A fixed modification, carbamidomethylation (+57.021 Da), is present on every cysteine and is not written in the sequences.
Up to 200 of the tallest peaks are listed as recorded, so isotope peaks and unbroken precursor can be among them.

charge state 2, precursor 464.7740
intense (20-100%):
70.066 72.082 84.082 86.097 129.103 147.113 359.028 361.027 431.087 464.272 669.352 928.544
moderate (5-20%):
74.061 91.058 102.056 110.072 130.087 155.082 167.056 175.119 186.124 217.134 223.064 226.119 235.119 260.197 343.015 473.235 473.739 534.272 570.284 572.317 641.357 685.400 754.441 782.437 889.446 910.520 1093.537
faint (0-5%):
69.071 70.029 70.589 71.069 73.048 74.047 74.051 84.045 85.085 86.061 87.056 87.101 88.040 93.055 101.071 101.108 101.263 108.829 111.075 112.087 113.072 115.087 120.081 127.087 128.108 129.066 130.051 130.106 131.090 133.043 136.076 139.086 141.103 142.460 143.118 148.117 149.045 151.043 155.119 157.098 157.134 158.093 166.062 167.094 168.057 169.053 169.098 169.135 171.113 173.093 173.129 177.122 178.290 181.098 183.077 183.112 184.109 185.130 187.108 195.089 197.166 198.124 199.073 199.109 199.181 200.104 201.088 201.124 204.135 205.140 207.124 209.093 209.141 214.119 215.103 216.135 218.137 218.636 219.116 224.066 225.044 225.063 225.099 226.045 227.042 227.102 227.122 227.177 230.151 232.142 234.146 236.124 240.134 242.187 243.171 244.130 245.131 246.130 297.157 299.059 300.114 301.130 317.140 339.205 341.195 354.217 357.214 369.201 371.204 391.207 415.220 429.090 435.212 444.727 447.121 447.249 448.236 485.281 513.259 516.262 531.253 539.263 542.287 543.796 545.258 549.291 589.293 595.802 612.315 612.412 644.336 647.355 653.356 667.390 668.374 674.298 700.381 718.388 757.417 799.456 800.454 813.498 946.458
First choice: CRPVGVLK
How sure: very likely, 85%
Close rivals: nothing close
Elemental formula: C40H73N13O10S
Explained intensity: 44%
Observed mass: 927.533 Da
Order taken from the database: C1-R2, P3-V4
Fragment assignments: 70.066 -> imm. P, 71.069 -> imm. P iso1, 72.082 -> imm. V, 84.082 -> imm. K-NH3, 85.085 -> imm. K-NH3 iso1, 86.097 -> imm. L/I, 87.101 -> imm. L/I iso1, 101.108 -> imm. K, 112.087 -> imm. R-NH3, 129.103 -> y1-H2O, 130.087 -> y1-NH3, 130.106 -> y1-H2O iso1, 131.090 -> y1-NH3 iso1, 133.043 -> a1, 147.113 -> y1, 148.117 -> y1 iso1, 242.187 -> y2-H2O, 243.171 -> y2-NH3, 260.197 -> y2, 300.114 -> b2-NH3, 317.140 -> b2, 513.259 -> b4, 542.287 -> a5, 570.284 -> b5, 612.412 -> y6, 641.357 -> a6, 669.352 -> b6, 754.441 -> a7, 782.437 -> b7, 928.544 -> precursor

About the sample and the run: Species of origin: Enterobacter cloacae. The sample: strain: ATCC 23355; material: cell lysate; extract: streptavidin enrichment of click-labelled proteins. The proteins underwent trypsin digestion. MS/MS acquired on Q Exactive Plus. Processing: isotope clusters collapsed and converted to charge 1; other peaks left as measured.